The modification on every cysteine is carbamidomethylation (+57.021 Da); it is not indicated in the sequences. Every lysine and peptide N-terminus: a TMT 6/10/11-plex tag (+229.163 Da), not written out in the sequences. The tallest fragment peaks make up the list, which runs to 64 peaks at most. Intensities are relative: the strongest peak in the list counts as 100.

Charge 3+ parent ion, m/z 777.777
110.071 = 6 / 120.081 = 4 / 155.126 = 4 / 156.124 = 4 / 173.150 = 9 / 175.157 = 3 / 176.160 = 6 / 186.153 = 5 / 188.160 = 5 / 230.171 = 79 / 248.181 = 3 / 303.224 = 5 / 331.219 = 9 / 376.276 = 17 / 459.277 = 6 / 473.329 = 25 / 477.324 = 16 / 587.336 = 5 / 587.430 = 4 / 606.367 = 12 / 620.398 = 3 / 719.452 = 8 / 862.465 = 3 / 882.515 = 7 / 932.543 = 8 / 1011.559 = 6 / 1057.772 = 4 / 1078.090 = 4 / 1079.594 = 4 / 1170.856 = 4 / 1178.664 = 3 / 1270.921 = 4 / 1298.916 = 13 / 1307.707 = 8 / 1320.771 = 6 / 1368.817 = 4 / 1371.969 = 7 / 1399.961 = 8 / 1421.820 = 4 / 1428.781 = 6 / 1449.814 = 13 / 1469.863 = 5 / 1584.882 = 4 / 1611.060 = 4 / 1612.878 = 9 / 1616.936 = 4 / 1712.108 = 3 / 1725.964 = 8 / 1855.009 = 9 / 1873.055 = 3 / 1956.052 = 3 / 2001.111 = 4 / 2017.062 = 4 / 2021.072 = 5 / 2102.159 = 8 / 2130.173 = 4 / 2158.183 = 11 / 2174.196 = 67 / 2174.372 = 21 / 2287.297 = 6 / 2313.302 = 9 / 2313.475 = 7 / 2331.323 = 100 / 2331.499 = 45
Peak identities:
376.276	y1 +K
477.324	y2 +T
606.367	y3 +E
719.452	y4 +L
882.515	y5 +Y
1011.559	y6 +E
1368.817	y7 +K
1469.863	y8 +T
1616.936	y9 +F
1873.055	y11 +QQ
2001.111	y12 +Q
331.219	b1 +T
459.277	b2 +Q
587.336	b3 +Q
862.465	b5 +QF
1320.771	b7 +TK
1449.814	b8 +E
1612.878	b9 +Y
1725.964	b10 +L
1855.009	b11 +E
1956.052	b12 +T
303.224	a1
1421.820	a8
1584.882	a9
2331.323	precursor
120.081	imm F
230.171	tag ion
Candidate sequences:
  TQQQFTKEYLETK [99%]
Mods: only the fixed ones
Protein: Ankyrin repeat and KH domain-containing protein 1 (ANKHD1, Q8IWZ3)
Location: 849-861
Residues whose order the peaks leave open: none

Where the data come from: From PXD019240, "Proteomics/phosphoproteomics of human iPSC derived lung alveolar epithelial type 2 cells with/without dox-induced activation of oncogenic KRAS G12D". The sample analysed here came from Homo sapiens. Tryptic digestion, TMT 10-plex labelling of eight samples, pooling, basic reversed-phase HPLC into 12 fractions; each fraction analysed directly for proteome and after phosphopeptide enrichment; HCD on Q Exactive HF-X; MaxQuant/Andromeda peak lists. Sample details: strain: iPSC line with NKX2-1 GFP and SFTPC tdTomato reporters; material: iPSC-derived alveolar epithelial type 2 cells; genotype: doxycycline-inducible KRAS G12D in AAVS1; extract: whole proteome; tmt mix: doxycycline vs vehicle. Protease for the digest: trypsin. The instrument was Q Exactive HF-X. Fragment m/z values are singly charged equivalents where a charge could be assigned, and as recorded otherwise.